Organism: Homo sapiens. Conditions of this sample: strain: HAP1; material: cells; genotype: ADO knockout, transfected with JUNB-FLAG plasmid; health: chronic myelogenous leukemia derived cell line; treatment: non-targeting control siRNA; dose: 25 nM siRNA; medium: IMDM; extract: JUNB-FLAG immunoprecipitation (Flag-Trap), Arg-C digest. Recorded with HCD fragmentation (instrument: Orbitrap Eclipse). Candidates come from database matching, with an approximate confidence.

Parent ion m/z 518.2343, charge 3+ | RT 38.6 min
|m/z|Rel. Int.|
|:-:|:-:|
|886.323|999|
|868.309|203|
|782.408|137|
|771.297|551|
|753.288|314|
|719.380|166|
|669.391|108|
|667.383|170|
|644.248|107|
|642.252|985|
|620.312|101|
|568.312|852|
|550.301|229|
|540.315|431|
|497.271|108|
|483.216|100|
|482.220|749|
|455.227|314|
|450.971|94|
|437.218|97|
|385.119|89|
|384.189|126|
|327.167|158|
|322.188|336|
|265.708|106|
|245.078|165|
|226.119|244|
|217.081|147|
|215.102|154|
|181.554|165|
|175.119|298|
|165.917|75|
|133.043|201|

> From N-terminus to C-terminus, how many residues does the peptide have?
13 residues.

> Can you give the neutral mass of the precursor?
Multiplying (m/z − 1.00728) by 3 gives a neutral mass of 1551.681 Da.

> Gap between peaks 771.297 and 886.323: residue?
A residue mass of 115.027, that of aspartate (D), matches the observed gap of 115.026.

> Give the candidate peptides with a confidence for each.
APQTGIVDEC[Carbamidomethyl]C[Carbamidomethyl]FR, secure

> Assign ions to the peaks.
886.323 = y6, 642.252 = y4, 568.312 = b6, 482.220 = y3, 771.297 = y5, 540.315 = a6, 322.188 = y2, 455.227 = b5, 753.288 = y5-H2O, 175.119 = y1, 226.119 = PQ internal, 550.301 = b6-H2O, 868.309 = y6-H2O, 133.043 = imm. C(cam), 667.383 = b7, 245.078 = DE internal, 327.167 = PQT internal, 215.102 = VD internal, 217.081 = DE-CO internal, 782.408 = b8, 384.189 = PQTG internal, 497.271 = PQTGI internal, 437.218 = b5-H2O

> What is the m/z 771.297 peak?
m/z 771.297 corresponds to y5, i.e. the last 5 residues (ECCFR), charge 1+.

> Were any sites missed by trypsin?
None were missed.

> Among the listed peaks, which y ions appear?
y1, y2, y3, y4, y5 and y6.

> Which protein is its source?
Insulin-like growth factor 1 (IGF1, P05019), residues 86 to 98.